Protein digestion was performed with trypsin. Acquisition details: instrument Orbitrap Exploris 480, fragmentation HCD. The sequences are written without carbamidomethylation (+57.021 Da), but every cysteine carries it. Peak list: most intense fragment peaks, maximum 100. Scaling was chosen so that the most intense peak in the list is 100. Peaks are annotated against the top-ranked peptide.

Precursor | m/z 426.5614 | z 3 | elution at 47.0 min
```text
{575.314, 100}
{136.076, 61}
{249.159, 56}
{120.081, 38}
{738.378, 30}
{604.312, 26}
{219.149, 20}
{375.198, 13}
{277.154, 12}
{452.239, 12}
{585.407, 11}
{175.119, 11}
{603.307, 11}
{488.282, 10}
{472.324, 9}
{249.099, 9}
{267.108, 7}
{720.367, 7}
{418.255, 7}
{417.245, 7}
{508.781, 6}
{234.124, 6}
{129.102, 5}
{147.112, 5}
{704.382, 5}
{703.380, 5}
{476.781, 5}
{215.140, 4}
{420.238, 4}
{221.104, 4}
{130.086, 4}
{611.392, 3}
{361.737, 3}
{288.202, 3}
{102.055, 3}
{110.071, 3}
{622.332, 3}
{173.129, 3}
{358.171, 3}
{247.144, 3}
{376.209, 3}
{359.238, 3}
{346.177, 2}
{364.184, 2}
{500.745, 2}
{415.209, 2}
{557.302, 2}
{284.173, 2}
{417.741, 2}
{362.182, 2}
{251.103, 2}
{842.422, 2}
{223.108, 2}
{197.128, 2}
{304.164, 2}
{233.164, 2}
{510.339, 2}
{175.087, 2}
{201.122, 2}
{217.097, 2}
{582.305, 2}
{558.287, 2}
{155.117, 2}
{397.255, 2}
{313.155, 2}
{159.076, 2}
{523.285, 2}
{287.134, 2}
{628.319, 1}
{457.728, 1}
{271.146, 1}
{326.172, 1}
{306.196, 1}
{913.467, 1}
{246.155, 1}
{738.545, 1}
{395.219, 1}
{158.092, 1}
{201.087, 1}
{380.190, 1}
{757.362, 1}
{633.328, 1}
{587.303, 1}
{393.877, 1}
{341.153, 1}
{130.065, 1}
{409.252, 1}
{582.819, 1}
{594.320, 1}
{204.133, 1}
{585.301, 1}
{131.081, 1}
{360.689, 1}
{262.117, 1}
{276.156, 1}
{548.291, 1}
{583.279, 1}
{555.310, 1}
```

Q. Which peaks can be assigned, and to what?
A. 147.112 y1+, 276.156 y2+, 633.328 y5+, 395.219 y6++, 452.239 y7++, 508.781 y8++, 262.117 b2+, 375.198 b3+, 129.102 y1-H2O+, 130.086 y1-NH3+, 420.238 y7-CH4SO++, 476.781 y8-CH4SO++, 358.171 b3-NH3+, 628.319 b5-NH3+, 234.124 a2+, 102.055 imm(E), 120.081 imm(F)

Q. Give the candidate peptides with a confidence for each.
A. NFINRPM[Oxidation]LEK
Assignment confidence: 0.99
Not ruled out: nothing close